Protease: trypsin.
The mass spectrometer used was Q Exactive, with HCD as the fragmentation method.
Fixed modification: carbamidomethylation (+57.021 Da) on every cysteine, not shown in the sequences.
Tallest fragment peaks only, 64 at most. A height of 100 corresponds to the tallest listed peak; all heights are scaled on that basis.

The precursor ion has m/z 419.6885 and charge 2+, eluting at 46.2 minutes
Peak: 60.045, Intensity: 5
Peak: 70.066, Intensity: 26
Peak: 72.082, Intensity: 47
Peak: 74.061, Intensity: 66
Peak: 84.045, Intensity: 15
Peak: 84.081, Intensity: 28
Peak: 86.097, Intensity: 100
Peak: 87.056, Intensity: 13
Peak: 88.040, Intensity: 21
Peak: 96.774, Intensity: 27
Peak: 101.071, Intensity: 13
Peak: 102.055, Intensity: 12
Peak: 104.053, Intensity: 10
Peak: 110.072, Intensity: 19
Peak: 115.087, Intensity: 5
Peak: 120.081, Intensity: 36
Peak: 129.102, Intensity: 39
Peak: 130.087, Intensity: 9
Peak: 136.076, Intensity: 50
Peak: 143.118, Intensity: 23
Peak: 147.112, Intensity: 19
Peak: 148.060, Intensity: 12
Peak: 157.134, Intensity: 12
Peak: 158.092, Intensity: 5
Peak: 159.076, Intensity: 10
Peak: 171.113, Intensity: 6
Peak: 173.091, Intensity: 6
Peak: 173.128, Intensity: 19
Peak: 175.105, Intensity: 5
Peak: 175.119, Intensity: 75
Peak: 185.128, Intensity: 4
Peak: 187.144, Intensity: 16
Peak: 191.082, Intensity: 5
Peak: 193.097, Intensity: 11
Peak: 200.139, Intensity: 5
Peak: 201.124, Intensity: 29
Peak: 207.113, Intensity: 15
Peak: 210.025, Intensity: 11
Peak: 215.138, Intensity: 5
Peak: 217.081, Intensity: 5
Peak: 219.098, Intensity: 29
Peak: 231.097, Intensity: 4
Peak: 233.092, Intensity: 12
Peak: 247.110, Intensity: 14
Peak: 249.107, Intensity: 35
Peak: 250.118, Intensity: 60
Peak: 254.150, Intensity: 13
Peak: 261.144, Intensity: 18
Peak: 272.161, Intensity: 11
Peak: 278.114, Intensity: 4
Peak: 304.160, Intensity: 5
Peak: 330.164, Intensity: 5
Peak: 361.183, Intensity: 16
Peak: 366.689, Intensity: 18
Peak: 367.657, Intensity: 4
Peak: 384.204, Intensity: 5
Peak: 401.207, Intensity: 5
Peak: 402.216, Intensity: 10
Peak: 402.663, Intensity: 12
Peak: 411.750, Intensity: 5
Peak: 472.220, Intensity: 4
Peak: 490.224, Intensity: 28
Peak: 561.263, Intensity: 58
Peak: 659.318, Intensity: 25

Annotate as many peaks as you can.
84.045 is E-H2O immonium, 87.056 is a1, 88.040 is D immonium, 102.055 is E immonium, 136.076 is Y immonium, 158.092 is y1-NH3, 175.119 is y1, 250.118 is a2, 278.114 is b2, 361.183 is y3, 490.224 is y4, 561.263 is y5

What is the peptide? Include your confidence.
* NYAEADR (confidence 0.95)

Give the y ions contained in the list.
y1, y3, y4 and y5.

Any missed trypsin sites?
No, none.